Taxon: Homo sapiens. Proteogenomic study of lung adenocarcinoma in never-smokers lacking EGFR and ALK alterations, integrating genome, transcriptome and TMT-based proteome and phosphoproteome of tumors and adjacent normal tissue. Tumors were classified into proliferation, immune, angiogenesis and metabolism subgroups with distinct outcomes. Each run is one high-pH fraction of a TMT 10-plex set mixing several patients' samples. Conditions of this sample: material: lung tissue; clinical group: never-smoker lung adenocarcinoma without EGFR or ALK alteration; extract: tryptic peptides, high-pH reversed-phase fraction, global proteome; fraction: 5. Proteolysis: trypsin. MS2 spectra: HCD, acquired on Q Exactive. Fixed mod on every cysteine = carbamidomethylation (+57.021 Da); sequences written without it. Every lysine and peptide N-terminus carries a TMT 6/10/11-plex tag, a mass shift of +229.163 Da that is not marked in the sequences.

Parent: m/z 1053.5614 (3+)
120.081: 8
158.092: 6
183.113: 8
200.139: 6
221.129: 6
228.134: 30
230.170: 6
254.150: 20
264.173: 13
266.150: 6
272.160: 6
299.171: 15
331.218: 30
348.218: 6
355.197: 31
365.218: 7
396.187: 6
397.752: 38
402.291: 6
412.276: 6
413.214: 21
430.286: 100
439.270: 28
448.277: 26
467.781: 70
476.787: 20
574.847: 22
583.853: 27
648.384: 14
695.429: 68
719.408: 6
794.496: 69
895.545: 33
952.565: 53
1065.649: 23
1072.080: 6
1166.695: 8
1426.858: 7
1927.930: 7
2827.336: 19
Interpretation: TVPPAVTGITFLSGGQSEEEASINLNAIN (0.90)
PTMs: only the fixed ones
Elemental formula: C135[13C]4H225N34[15N]O48
Calculated mass: 3157.6346 Da
Mass error: +8.8 ppm
Intensity explained: 59%
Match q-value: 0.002
From protein: Fructose-bisphosphate aldolase A (ALDOA, P04075)
Protein positions: 260-288
Species: Homo sapiens
Ion assignments:
430.29  b2
794.50  b6
695.43  b5
952.57  b8
895.55  b7
228.13  y2-18
331.22  b1
1065.65  b9
413.21  y4-18
254.15  internal AVT-18
299.17  y3-18
1166.70  b10
120.08  Imm-F
365.22  internal VPPA
1426.86  b12
272.16  internal AVT
402.29  a2
230.17  intact tag
412.28  b2-18
266.15  internal PPA